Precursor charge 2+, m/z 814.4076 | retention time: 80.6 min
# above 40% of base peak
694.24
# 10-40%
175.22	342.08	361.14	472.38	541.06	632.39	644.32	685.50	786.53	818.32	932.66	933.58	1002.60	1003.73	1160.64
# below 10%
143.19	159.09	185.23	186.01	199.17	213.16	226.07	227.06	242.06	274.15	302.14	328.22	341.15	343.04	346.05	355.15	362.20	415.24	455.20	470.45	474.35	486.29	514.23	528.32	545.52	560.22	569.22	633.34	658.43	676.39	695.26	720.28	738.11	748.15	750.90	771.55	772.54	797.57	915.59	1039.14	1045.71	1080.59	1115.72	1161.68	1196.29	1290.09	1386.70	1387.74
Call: GALPEDLNWSALADR
Confidence: 0.99
Modifications: none; Precursor mass error: +0.3 ppm; Matched intensity: 36%; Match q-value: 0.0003; Observed mass: 1626.801 Da; Order not fixed by the main ion series: G1-L3, P4-E5, N8-W9, A13-D14
Fragment ions: imm W = 159.09, y(1) = 175.22, b(3) = 242.06, y(3) = 361.14, y(4) = 474.35, y(5)-NH3 = 528.32, y(5) = 545.52, y(6) = 632.39, y(6) isotope = 633.34, y(12) 2+ = 694.24, y(8) = 932.66, y(9) = 1045.71, y(10) = 1160.64, y(10) isotope = 1161.68, y(12) = 1386.70

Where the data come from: Derived from Methylorubrum extorquens PA1. Sample details: strain: PA1; material: bacterial cells. The digest was prepared with trypsin. Instrument: Orbitrap Fusion; fragmentation: HCD. Fragments were measured at unit resolution, so match them within 0.5 m/z.